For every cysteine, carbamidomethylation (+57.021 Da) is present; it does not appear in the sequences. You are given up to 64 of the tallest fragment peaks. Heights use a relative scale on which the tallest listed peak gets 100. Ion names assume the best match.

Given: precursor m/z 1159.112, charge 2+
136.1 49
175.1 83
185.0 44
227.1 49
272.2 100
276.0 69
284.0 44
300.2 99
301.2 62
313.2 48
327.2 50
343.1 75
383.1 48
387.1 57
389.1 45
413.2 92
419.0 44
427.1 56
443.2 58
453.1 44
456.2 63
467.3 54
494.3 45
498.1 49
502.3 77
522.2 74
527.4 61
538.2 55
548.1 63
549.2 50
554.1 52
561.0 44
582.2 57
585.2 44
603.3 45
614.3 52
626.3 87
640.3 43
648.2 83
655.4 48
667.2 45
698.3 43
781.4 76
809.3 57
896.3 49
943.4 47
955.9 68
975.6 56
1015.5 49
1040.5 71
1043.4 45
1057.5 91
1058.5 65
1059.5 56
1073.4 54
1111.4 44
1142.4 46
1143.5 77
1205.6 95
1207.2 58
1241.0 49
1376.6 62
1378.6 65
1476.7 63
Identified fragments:
mz,ion
175.1,y1
272.2,a2
300.2,b2
413.2,b3
494.3,b4-H2O
502.3,y4
1057.5,y10
1058.5,y10 13C
1376.6,y13
Proposed peptides:
1. IWLVSSGVVGDFPSGSQVVLDR	0.90
Molecular formula: C105H165N27O32
Theoretical neutral mass: 2316.2114 Da
Bond coverage: 6 of 21
Protein match: Cyclic nucleotide-regulated ABC bacteriocin/lantibiotic exporters (Tery_1352, Q116A9)
Neutral mass: 2316.209 Da
Order not fixed by the main ion series: I1-W2, V4-V9, G10-F12, P13-V18, V19-D21

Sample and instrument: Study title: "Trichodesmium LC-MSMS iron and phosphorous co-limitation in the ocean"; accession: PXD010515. Biological source: Trichodesmium erythraeum IMS101. Sample details: strain: IMS101. Proteolysis: trypsin. The measurements were made on Orbitrap Fusion. Fragment masses are of low resolution, good to about 0.5 m/z.